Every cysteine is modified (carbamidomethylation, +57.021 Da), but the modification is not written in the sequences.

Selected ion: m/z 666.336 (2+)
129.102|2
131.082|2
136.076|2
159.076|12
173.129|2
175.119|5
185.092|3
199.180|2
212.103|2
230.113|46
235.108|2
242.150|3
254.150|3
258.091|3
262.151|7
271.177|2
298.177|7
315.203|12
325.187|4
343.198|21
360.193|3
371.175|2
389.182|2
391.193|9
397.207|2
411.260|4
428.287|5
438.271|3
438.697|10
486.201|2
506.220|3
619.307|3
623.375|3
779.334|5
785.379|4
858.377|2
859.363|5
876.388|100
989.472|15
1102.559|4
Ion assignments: 175.12 [y1], 262.15 [y2], 391.19 [y3], 506.22 [y4], 619.31 [y5], 779.33 [y6], 876.39 [y7], 438.70 [y7++], 989.47 [y8], 1102.56 [y9], 159.08 [b2], 230.11 [b3], 343.20 [b4], 858.38 [y7-H2O], 859.36 [y7-NH3], 212.10 [b3-H2O], 325.19 [b4-H2O], 438.27 [b5-H2O], 131.08 [a2], 315.20 [a4], 242.15 [int(GAL)], 258.09 [int(PC)], 371.18 [int(LPC)], 486.20 [int(PCLD)]
First choice: TGALLPCLDESR (near certain, 99%)
Calculated monoisotopic mass: 1330.6551 Da
Bonds covered: 10 of 11
Protein: Deoxynucleoside triphosphate triphosphohydrolase SAMHD1 (SAMHD1, Q9Y3Z3)
Position in protein: 74-85
Measured neutral mass: 1330.657 Da

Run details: Taxonomy: Homo sapiens. Sample details: clinical group: histologically normal; time: adult; material: monocytes; extract: basic reversed-phase peptide fractionation; method: basic reversed-phase fractionation, LTQ Orbitrap Elite; fraction: 11. Fragmentation | HCD.